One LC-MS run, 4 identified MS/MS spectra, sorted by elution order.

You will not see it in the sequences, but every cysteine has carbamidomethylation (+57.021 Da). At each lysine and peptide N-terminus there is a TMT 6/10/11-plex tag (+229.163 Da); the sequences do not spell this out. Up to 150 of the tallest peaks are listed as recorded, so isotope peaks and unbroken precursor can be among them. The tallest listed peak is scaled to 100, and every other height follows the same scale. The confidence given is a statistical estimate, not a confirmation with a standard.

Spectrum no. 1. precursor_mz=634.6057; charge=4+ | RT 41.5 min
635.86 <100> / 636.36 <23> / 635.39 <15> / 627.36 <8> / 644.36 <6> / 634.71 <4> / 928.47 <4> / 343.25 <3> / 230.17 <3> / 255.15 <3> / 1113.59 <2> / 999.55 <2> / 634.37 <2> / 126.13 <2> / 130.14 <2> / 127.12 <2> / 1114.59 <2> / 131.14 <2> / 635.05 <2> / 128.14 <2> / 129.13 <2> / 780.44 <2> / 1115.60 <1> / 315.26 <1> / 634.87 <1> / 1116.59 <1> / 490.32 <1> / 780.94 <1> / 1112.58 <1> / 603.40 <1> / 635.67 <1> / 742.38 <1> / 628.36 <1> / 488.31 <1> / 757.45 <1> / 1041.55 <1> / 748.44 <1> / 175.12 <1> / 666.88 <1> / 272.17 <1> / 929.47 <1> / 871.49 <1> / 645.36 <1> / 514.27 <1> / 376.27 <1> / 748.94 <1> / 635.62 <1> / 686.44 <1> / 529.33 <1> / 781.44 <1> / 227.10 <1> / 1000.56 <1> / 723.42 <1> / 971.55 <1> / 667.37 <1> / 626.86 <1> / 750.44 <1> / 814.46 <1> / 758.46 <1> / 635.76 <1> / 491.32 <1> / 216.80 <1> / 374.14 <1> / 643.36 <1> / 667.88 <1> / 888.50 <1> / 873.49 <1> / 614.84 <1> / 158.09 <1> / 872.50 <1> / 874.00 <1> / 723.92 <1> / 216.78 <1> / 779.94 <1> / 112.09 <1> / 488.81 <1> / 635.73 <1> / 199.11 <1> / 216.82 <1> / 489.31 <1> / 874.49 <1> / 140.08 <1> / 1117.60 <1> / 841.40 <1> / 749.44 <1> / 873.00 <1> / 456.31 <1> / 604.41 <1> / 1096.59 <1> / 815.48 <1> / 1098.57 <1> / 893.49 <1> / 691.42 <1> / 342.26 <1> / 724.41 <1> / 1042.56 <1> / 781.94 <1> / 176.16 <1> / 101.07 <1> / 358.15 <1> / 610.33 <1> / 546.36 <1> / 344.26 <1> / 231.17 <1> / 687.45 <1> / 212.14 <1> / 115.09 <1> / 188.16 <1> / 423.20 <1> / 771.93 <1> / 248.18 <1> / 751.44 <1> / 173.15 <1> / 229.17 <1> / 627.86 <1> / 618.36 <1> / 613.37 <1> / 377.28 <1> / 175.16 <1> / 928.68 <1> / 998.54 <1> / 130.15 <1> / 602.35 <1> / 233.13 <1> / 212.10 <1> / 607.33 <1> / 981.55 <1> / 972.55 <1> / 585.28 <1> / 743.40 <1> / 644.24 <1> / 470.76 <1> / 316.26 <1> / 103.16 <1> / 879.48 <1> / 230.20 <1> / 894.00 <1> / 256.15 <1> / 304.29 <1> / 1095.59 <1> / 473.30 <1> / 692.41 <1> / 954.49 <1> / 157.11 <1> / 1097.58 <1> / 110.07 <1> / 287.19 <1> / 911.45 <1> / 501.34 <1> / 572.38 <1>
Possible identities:
#1 M[+15.9949]QLKPMEINPEM[+15.9949]LNK (prob. 0.90)
Share of listed intensity explained: 12% | Backbone bonds with an ion: 11 of 14 | Protein's organism: Rattus norvegicus
Peak identities:
y1: 376.27
y2: 490.32
y3: 603.40
y4: 750.44
y5: 879.48
b3: 618.36
b4^2: 488.31
b6^2: 602.35
b7^2: 666.88
b8^2: 723.42
b9^2: 780.44
b11^2: 893.49
y2-NH3: 473.30
y4-CH4SO: 686.44
b9-NH3^2: 771.93
immonium Q: 101.07
tag ion: 230.17
reporter ion: 126.13
reporter ion: 127.12
reporter ion: 128.14
reporter ion: 129.13
reporter ion: 130.14
reporter ion: 131.14
tag ion M+1: 231.17
b4^2 M+1: 488.81
b4^2 M+2: 489.31
y2 M+1: 491.32
y3 M+1: 604.41
b7^2 M+1: 667.37
b7^2 M+2: 667.88
y4-CH4SO M+1: 687.45
b8^2 M+1: 723.92
b8^2 M+2: 724.41
y4 M+1: 751.44
b9^2 M+1: 780.94
b9^2 M+2: 781.44
b9^2 M+3: 781.94
b11^2 M+1: 894.00

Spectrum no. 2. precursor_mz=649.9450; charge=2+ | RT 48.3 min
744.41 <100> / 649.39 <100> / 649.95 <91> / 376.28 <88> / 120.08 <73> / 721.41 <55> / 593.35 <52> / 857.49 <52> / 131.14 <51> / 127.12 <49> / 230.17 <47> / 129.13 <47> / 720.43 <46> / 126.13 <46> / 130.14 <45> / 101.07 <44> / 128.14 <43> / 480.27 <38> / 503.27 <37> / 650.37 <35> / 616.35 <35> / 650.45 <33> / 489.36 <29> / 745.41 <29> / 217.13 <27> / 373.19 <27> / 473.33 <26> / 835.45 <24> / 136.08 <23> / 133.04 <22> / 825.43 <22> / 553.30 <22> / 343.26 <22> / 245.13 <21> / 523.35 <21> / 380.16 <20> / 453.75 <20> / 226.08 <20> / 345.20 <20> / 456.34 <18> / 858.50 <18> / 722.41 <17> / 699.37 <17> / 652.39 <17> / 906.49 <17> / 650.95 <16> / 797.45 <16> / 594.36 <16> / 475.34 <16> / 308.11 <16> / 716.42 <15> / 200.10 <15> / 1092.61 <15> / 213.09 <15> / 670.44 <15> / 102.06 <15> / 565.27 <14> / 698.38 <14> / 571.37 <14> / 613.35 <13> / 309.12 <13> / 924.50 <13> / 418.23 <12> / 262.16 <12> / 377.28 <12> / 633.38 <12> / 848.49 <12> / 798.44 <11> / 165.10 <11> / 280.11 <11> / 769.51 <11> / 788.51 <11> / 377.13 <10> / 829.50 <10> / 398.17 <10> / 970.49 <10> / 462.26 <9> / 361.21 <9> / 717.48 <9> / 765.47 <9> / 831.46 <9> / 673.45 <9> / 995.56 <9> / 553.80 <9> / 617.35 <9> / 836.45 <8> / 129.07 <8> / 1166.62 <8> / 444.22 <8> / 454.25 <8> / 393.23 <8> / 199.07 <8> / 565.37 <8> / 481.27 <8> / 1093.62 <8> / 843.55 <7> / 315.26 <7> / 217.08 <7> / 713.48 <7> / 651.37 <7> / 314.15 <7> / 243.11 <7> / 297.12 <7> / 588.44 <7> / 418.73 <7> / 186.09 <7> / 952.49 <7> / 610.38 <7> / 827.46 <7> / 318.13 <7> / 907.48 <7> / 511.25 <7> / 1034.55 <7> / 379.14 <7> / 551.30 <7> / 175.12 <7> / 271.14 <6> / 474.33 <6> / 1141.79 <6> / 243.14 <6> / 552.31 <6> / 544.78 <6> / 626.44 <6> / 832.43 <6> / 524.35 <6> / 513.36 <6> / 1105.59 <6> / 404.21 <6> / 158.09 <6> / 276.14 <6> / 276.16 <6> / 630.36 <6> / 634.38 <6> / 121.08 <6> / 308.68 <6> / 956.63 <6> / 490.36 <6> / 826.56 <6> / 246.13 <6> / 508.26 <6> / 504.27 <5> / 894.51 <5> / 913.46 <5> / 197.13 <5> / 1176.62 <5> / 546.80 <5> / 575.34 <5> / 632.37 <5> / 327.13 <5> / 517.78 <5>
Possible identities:
#1 LIGISLPK (prob. 0.90)
Share of listed intensity explained: 27% | Backbone bonds with an ion: 7 of 7
Peak identities:
y1: 376.28
y2: 473.33
y4: 673.45
y6: 843.55
y7: 956.63
b1: 343.26
b2: 456.34
b3: 513.36
b4: 626.44
b5: 713.48
b6: 826.56
y5-NH3: 769.51
a1: 315.26
prec^2: 649.95
tag ion: 230.17
reporter ion: 126.13
reporter ion: 127.12
reporter ion: 128.14
reporter ion: 129.13
reporter ion: 130.14
reporter ion: 131.14
y1 M+1: 377.28
y2 M+1: 474.33
prec^2 M+1: 650.45
prec^2 M+2: 650.95

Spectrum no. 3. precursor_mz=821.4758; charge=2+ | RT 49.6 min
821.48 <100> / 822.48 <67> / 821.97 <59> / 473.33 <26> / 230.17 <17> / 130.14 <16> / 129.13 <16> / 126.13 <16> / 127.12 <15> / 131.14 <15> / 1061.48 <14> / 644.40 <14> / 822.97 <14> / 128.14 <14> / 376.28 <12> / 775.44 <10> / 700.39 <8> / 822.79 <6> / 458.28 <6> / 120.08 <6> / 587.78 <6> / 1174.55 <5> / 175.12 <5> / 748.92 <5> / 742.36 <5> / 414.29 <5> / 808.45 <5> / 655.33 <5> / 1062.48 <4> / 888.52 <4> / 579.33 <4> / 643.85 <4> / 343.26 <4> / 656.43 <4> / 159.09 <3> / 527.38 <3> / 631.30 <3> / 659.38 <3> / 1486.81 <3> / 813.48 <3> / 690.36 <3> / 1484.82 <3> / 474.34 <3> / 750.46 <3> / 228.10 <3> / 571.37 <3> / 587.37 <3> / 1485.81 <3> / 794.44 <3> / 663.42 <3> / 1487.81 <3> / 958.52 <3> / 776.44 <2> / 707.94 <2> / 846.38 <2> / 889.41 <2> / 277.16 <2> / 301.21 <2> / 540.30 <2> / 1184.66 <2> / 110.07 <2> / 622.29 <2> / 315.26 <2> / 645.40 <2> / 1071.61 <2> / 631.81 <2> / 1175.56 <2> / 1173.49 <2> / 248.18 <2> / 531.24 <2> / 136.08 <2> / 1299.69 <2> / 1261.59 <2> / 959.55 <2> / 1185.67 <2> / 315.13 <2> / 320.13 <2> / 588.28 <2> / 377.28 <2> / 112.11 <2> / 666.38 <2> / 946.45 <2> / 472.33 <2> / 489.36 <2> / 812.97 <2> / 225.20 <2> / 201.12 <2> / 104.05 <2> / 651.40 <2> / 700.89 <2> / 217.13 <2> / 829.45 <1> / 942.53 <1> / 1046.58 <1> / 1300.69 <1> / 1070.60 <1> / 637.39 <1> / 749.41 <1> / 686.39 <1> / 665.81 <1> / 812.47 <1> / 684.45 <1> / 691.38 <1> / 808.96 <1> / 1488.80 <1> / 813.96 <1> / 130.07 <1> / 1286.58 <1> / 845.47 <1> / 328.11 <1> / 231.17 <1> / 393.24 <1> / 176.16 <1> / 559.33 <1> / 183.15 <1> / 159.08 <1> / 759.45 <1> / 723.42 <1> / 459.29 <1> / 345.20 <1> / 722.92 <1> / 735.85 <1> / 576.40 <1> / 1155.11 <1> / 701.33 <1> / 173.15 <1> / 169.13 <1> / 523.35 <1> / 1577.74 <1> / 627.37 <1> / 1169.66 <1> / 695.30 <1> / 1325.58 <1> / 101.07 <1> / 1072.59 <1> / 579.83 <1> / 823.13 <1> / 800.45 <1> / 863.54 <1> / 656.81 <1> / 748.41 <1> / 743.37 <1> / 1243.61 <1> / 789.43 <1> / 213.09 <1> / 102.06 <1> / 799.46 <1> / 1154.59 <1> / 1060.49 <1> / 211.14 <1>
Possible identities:
#1 LDLLEEQVAGAVR (prob. 0.90)
Share of listed intensity explained: 22% | Backbone bonds with an ion: 9 of 12
Peak identities:
y1: 175.12
y8: 829.45
y11: 1184.66
y12: 1299.69
b1: 343.26
b2: 458.28
b3: 571.37
b4: 684.45
b5: 813.48
b6: 942.53
b7: 1070.60
b8: 1169.66
a1: 315.26
prec-H2O^2: 812.47
prec-NH3^2: 812.97
immonium Q: 101.07
immonium E: 102.06
tag ion: 230.17
reporter ion: 126.13
reporter ion: 127.12
reporter ion: 128.14
reporter ion: 129.13
reporter ion: 130.14
reporter ion: 131.14
tag ion M+1: 231.17
b2 M+1: 459.29
y11 M+1: 1185.67
y12 M+1: 1300.69
Probably mixed in: YFDSFGDLSSASAIMGNPK, charge 3, m/z 822.42; its peaks: y1 376.28, y2 473.33, b2 540.30, y3 587.37, y4 644.40, b3 655.33, b4 742.36, y5 775.44, y6 888.52, b6 946.45, y7 959.55, b7 1061.48, b9 1261.59, b13 1577.74

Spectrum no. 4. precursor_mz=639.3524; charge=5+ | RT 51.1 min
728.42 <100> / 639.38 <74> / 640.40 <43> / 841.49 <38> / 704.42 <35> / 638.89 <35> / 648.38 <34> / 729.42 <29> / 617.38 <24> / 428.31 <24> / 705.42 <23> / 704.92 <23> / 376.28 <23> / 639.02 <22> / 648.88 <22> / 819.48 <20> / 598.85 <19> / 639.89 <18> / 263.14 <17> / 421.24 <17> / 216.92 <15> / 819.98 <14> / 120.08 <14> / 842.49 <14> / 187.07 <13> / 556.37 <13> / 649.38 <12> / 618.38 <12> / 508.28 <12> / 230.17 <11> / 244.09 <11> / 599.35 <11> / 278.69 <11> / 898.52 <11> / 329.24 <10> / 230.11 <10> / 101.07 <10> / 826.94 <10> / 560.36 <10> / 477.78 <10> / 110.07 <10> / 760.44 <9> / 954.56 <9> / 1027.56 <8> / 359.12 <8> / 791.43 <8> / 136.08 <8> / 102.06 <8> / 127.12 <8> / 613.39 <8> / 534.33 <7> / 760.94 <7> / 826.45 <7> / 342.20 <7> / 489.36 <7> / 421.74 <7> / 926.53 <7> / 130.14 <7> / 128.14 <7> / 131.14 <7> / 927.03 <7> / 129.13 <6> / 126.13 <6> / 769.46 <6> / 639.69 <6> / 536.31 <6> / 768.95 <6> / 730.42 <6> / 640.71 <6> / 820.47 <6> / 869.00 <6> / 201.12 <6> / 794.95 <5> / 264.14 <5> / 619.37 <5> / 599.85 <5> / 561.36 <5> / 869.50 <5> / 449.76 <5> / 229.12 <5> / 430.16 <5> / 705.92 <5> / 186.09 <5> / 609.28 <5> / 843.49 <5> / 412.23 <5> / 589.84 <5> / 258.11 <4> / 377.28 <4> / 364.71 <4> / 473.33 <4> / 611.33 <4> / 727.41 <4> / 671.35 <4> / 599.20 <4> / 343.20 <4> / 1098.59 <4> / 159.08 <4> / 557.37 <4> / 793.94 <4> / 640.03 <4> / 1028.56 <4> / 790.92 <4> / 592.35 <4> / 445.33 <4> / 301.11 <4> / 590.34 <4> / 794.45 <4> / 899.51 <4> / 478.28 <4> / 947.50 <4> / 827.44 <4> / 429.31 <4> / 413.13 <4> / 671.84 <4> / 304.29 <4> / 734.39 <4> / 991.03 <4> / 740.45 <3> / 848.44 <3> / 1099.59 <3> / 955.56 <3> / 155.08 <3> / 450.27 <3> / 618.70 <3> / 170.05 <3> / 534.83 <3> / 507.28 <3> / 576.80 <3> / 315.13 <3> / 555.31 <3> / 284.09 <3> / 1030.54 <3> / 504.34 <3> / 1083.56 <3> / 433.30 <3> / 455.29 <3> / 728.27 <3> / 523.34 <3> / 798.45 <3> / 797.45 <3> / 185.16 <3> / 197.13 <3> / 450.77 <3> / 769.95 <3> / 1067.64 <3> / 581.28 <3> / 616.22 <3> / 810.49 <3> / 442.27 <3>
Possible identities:
#1 VVQGDIGEANEDVTQIVEILHSGPSK (prob. 0.99)
Share of listed intensity explained: 58% | Backbone bonds with an ion: 21 of 25 | Protein's organism: Rattus norvegicus
Peak identities:
y1: 376.28
y3: 560.36
y4: 617.38
y5: 704.42
y6^2: 421.24
y7: 954.56
y7^2: 477.78
y8: 1067.64
y8^2: 534.33
y9^2: 598.85
y10^2: 648.38
y12^2: 768.95
y13^2: 819.48
y14^2: 869.00
y15^2: 926.53
b1: 329.24
b2: 428.31
b3: 556.37
b4: 613.39
b5: 728.42
b7: 898.52
b8: 1027.56
b9: 1098.59
y6-H2O^2: 412.23
y9-H2O^2: 589.84
y12-NH3^2: 760.44
internal-GP: 155.08
internal-GE-CO: 159.08
internal-QG: 186.09
internal-GE: 187.07
internal-VT: 201.12
internal-DI: 229.12
internal-TQ: 230.11
internal-NE: 244.09
internal-GEA: 258.11
internal-QGD: 301.11
internal-EAN: 315.13
internal-IVE: 342.20
internal-TQI: 343.20
internal-NED: 359.12
internal-ANED: 430.16
internal-VTQI: 442.27
internal-IVEI: 455.29
immonium Q: 101.07
immonium E: 102.06
immonium H: 110.07
tag ion: 230.17
reporter ion: 126.13
reporter ion: 127.12
reporter ion: 128.14
reporter ion: 129.13
reporter ion: 130.14
reporter ion: 131.14
y1 M+1: 377.28
y6^2 M+1: 421.74
b2 M+1: 429.31
y7^2 M+1: 478.28
y8^2 M+1: 534.83
b3 M+1: 557.37
y3 M+1: 561.36
y9-H2O^2 M+1: 590.34
y9^2 M+1: 599.35
y9^2 M+2: 599.85
y4 M+1: 618.38
y10^2 M+1: 648.88
y10^2 M+2: 649.38
y5 M+1: 705.42
b5 M+1: 729.42
b5 M+2: 730.42
y12-NH3^2 M+1: 760.94
y12^2 M+1: 769.46
y13^2 M+1: 819.98
y13^2 M+2: 820.47
y14^2 M+1: 869.50
y15^2 M+1: 927.03
y7 M+1: 955.56
b9 M+1: 1099.59

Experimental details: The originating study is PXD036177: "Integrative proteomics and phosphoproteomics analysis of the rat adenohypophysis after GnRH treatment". The sample derives from Rattus norvegicus. Experimental condition: material: adenohypophysis; multiplexed conditions: negative control and GnRH (gonadorelin) treated. The digest was prepared with trypsin. Measured on Q Exactive HF (HCD).